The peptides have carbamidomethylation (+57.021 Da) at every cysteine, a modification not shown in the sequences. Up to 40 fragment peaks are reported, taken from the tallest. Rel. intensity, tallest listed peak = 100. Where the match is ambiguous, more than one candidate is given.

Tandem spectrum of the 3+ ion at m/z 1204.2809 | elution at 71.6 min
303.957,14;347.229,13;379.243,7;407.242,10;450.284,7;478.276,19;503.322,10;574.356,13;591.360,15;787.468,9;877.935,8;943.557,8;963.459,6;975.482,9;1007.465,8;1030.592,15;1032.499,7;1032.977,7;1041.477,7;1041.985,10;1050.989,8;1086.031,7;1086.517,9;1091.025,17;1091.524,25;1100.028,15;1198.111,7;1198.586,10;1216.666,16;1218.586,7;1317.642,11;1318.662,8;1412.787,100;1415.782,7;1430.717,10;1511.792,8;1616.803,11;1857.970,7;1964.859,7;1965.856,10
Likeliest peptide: LGVHALSCHGWVLGEHGDSSVPVWSGVNVAGVSLK
Conf.: very high
Modifications: only the fixed ones | Theoretical neutral mass: 3609.8151 Da | Error: +1.6 ppm | Matched intensity: 76% | Backbone bonds with an ion: 18 of 34 | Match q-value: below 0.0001 | Order taken from the database: L1-H4, S7-H9, L13-E15, G17-D18, S19-V21, P22-V23, G26-V27, N28-V29, G31-V32, S33-K35
Assigned peaks: 347.23 y3, 379.24 a4, 407.24 b4, 450.28 a5, 478.28 b5, 503.32 y5, 574.36 y6, 591.36 b6, 787.47 y8, 943.56 y10, 963.46 b18++, 975.48 b9, 1030.59 y11, 1032.50 b10, 1041.48 b20-H2O++, 1041.99 b20-H2O++ iso1, 1091.03 b21-H2O++, 1091.52 b21-H2O++ iso1, 1100.03 b21++, 1216.67 y12, 1218.59 b11, 1317.64 b12, 1318.66 y26++, 1412.79 y14, 1616.80 b15, 1857.97 y19

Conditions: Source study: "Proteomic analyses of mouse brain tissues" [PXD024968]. The sample was sourced from Mus musculus. Proteolysis: trypsin. Fragmentation: HCD; instrument: Q Exactive HF.